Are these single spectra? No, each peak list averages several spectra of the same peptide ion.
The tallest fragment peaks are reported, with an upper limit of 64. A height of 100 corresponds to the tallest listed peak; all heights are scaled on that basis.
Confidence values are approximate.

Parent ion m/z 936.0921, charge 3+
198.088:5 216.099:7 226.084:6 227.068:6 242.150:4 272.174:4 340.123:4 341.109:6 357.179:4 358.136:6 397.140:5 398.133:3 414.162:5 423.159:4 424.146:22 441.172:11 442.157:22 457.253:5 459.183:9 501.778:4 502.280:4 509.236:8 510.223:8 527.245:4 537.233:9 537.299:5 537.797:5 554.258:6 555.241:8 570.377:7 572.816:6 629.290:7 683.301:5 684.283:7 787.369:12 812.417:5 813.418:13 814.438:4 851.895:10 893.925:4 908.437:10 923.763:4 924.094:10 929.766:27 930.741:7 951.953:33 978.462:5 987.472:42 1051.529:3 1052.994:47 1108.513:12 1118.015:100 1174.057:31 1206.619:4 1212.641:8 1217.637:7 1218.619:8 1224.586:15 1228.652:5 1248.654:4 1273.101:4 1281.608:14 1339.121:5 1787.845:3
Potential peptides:
1. QDN[Deamidated]TIEMASLESC[Carbamidomethyl]IREDLNENAPR, highly likely, 90%
Modifications: deamidation on N3 and carbamidomethylation on C13
Monoisotopic mass: 2805.2545 Da
Source protein: Glutamine--tRNA ligase (glnS, P00962)
Protein's organism: Escherichia coli
Residues whose order the peaks leave open: Q1-N3, I5-E6, S12-D17, L18-E20, N21-A22, P23-R24
Fragment matches: 1052.99 y18++; 987.47 y17++; 951.95 y16++; 1174.06 y20++; 442.16 b4-H2O+; 1224.59 y21++; 813.42 y7+; 1108.51 y19-H2O++; 787.37 y13++; 908.44 y15++; 851.90 y14++; 555.24 b5-H2O+; 216.10 a2+; 684.28 b6-H2O+; 358.14 int. NEN; 341.11 b3-H2O+; 226.08 b2-H2O+; 227.07 b2-NH3+; 978.46 y17-H2O++; 457.25 y4+; 272.17 y2+; 357.18 int. LNE; 340.12 int. NEN-H2O

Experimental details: The analysed material came from Escherichia coli. The peptide ions were fragmented by HCD.